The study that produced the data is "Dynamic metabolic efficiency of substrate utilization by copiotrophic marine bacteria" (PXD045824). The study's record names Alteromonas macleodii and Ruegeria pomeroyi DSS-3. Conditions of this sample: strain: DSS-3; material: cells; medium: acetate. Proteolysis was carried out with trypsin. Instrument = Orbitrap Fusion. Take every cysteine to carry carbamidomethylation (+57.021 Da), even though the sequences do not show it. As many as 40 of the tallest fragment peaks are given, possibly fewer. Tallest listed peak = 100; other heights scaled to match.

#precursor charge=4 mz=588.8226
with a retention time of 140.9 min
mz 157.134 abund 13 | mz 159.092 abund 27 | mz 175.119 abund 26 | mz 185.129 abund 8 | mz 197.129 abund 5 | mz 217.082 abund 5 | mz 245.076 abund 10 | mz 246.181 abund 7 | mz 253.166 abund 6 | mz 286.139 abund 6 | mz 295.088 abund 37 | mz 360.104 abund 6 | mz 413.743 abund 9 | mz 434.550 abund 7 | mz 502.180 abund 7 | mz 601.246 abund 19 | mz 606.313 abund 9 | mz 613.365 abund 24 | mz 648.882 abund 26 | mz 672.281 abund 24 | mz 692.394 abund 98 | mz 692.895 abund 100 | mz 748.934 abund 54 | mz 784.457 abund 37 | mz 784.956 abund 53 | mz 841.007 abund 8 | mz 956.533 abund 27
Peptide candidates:
* AADEDVAIALSALRPIVNWTAR	90%
Modifications: none; Monoisotopic mass: 2351.2597 Da; Precursor error: +0.7 ppm; Intensity explained: 88%; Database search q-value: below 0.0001; Source protein: Type I secretion outer membrane protein, TolC family (SPO1240, Q5LU19); Position in protein: 57-78; Species: Ruegeria pomeroyi; Observed mass: 2351.261 Da; Order not fixed by the main ion series: A1-D5, L13-R14, P15-A21
Peak labels: 175.119 y1, 956.533 y8, 613.365 y10(2+), 648.882 y11(2+), 692.394 y12(2+), 748.934 y13(2+), 784.457 y14(2+), 841.007 y15(2+), 502.180 b5, 601.246 b6, 672.281 b7, 157.134 int(AI-CO), 185.129 int(AI), 217.082 int(DE-CO), 245.076 int(DE), 286.139 int(DVA), 360.104 int(DED), 159.092 imm(W), 692.895 y12(2+) iso1, 784.956 y14(2+) iso1